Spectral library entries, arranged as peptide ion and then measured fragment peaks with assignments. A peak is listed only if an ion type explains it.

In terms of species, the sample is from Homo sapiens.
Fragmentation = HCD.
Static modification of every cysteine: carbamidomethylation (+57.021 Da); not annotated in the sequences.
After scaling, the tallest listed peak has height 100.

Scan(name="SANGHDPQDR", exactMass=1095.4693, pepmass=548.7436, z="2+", msms={938.40: (6, "y8"), 922.37: (6, "b9"), 824.37: (14, "y7"), 767.34: (11, "y6"), 630.29: (25, "y5"), 612.28: (1, "y5-H2O"), 582.23: (27, "b6"), 565.20: (5, "b6-NH3"), 564.22: (2, "b6-H2O"), 540.23: (23, "p-NH3++"), 539.74: (11, "p-H2O++"), 515.26: (100, "y4"), 505.23: (7, "y9++"), 497.25: (1, "y4-H2O"), 469.71: (22, "y8++"), 467.20: (8, "b5"), 461.20: (7, "y8-NH3++"), 452.68: (4, "b9-H2O++"), 450.18: (1, "b5-NH3"), 449.19: (2, "b5-H2O"), 439.20: (8, "a5"), 424.16: (6, "NGHD internal"), 412.69: (13, "y7++"), 395.17: (1, "b8-H2O++"), 384.18: (21, "y6++"), 330.14: (2, "b4"), 310.11: (2, "GHD internal"), 290.15: (3, "y2"), 273.12: (1, "b3"), 253.09: (6, "HD internal"), 195.09: (4, "GH internal"), 175.12: (21, "y1"), 172.07: (1, "NG internal"), 159.08: (7, "b2"), 158.09: (1, "y1-NH3"), 131.08: (9, "a2"), 110.07: (5, "H immonium")})
Reliability: confident